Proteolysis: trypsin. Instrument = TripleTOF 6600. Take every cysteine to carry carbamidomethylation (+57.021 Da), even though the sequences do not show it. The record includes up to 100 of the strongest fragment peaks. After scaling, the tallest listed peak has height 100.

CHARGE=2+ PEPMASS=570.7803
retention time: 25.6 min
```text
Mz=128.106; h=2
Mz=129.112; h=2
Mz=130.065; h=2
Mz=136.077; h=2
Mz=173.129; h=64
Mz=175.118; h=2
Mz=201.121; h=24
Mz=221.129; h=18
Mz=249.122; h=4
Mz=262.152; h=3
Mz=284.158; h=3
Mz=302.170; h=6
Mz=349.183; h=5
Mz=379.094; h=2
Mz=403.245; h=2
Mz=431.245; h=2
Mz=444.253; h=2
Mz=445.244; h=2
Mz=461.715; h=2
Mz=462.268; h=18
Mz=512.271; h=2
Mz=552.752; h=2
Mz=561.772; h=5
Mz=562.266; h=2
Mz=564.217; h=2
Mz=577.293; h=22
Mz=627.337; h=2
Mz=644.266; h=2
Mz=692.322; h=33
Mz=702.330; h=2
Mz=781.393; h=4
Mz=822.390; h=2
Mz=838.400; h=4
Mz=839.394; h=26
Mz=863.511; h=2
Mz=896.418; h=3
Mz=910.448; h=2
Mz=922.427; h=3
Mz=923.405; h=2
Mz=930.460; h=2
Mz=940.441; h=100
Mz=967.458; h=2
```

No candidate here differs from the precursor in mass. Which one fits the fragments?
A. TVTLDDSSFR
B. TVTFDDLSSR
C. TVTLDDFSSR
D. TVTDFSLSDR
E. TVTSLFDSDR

Answer: B, TVTFDDLSSR. b and y ions matched: 5 for A, 10 for B, 7 for C, 6 for D and 5 for E.

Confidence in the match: almost certain
Fragment annotation: 173.129: a2 | 175.118: y1 | 201.121: b2 | 221.129: int(TF-CO) | 249.122: int(TF) | 262.152: y2 | 284.158: b3-H2O | 302.170: b3 | 349.183: y3 | 444.253: y4-H2O | 445.244: y4-NH3 | 461.715: y8-H2O²⁺ | 462.268: y4 | 561.772: precursor-H2O²⁺ | 562.266: precursor-NH3²⁺ | 577.293: y5 | 692.322: y6 | 839.394: y7 | 922.427: y8-H2O | 923.405: y8-NH3 | 940.441: y8